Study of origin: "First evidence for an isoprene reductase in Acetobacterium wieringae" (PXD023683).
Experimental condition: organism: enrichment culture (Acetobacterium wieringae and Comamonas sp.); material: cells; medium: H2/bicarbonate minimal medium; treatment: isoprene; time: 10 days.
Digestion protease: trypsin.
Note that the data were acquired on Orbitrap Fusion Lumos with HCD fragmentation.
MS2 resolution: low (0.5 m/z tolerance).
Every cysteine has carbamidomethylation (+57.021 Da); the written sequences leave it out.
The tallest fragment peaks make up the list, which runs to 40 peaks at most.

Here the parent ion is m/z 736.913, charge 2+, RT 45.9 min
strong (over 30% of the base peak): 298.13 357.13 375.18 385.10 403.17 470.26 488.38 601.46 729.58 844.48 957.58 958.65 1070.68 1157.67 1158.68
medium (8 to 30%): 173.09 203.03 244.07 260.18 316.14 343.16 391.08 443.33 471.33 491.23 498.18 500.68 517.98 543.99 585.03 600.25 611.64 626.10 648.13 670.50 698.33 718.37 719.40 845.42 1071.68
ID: DSLSLLDQIIDLK (confidence 0.99)
Mods: none
Elemental formula: C65H113N15O23
Monoisotopic mass: 1471.8134 Da
Share of listed intensity explained: 70%
Cleavages seen: 10 of 12
Neutral mass: 1471.811 Da
Ions assigned:
260.18,y2
375.18,y3
488.38,y4
601.46,y5
729.58,y6
844.48,y7
957.58,y8
1070.68,y9
1157.67,y10
203.03,b2
316.14,b3
403.17,b4
670.50,y12-H2O 2+
298.13,b3-H2O
385.10,b4-H2O
498.18,b5-H2O
470.26,y4-H2O or y8-H2O 2+
845.42,y7 iso1
958.65,y8 iso1
1071.68,y9 iso1
1158.68,y10 iso1